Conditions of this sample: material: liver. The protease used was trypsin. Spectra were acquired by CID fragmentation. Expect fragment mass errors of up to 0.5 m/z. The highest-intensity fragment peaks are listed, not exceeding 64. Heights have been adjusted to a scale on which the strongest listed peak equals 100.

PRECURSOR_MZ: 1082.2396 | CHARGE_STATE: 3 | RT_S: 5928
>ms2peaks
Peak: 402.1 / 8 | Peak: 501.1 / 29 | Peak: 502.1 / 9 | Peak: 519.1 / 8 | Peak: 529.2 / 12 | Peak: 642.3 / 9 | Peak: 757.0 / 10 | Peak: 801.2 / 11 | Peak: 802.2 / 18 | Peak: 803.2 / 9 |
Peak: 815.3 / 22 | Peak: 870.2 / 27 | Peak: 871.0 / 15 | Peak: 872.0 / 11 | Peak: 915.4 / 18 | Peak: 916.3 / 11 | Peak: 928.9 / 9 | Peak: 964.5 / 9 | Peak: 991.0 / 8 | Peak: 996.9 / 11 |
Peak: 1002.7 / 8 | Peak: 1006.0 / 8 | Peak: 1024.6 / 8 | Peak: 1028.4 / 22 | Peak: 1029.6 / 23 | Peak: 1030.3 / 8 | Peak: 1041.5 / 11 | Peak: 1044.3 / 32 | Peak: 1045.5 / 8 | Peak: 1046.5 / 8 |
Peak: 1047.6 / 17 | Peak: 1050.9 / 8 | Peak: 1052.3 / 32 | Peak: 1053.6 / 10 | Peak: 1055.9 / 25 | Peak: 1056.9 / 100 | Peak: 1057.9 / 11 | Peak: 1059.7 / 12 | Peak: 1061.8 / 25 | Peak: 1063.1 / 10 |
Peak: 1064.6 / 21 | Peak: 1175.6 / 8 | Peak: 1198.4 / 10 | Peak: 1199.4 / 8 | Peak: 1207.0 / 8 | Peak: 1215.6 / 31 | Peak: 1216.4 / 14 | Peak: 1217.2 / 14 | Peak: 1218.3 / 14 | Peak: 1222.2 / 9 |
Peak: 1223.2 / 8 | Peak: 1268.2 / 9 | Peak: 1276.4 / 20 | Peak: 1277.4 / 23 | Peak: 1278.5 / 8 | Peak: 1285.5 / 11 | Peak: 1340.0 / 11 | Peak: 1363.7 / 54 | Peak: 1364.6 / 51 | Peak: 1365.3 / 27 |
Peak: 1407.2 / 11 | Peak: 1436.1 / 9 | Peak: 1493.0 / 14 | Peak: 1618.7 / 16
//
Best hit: [Carbamidomethyl]-FQSVPAQPGQTSPLLQYFGILLDQGQLNK 0.40
Matched peaks: {"802.2": "y7", "915.4": "y8", "1028.4": "y9", "1215.6": "y22 2+", "1363.7": "y25 2+", "519.1": "b4", "815.3": "b7", "1285.5": "b12", "1052.3": "b19 2+", "1222.2": "b22 2+", "1436.1": "b26 2+", "1493.0": "b27 2+", "501.1": "b4-H2O", "402.1": "b3-H2O or y7 2+", "1198.4": "b11 or y11", "803.2": "y7 iso1", "916.3": "y8 iso1"}